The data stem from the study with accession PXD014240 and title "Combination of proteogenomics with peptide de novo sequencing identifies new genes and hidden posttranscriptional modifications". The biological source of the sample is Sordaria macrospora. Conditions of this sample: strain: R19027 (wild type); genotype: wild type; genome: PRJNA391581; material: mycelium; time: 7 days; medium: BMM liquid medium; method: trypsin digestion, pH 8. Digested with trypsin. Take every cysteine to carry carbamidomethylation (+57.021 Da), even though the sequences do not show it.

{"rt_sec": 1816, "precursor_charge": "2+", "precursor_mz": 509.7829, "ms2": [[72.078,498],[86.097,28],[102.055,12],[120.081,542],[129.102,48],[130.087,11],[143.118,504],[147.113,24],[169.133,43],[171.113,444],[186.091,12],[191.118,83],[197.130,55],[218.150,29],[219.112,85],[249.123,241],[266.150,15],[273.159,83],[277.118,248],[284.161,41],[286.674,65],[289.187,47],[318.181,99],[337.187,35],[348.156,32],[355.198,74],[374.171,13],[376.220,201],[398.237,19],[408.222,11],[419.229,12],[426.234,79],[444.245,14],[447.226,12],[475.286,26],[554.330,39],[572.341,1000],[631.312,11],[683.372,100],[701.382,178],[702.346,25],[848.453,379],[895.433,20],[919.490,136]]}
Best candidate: VAFEPVSAAK
Assignment confidence: 99%
Modifications: none; Molecular formula: C47H75N11O14; Precursor mass error: +1.7 ppm; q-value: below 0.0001; From protein: Carbohydrate kinase PfkB domain-containing protein (SMACR_00402, A0A8S8ZP86); Location: 572-581; Neutral mass: 1017.551 Da
Ion assignments:
mz,ion
102.055,imm(E)
120.081,imm(F)
129.102,y(1)-H2O
130.087,y(1)-NH3
143.118,a(2)
147.113,y(1)
169.133,PV-CO internal
171.113,b(2)
191.118,AF-CO internal
197.130,PV internal
218.150,y(2)
219.112,AF internal
249.123,FE-CO internal
266.150,PVS-H2O internal
277.118,FE internal
284.161,PVS internal
286.674,y(6)^2
289.187,y(3)
318.181,b(3)
348.156,AFE internal
355.198,PVSA internal
374.171,FEP internal
376.220,y(4)
419.229,a(4)
426.234,PVSAA internal
447.226,b(4)
475.286,y(5)
554.330,y(6)-H2O
572.341,y(6)
683.372,y(7)-H2O
701.382,y(7)
848.453,y(8)
919.490,y(9)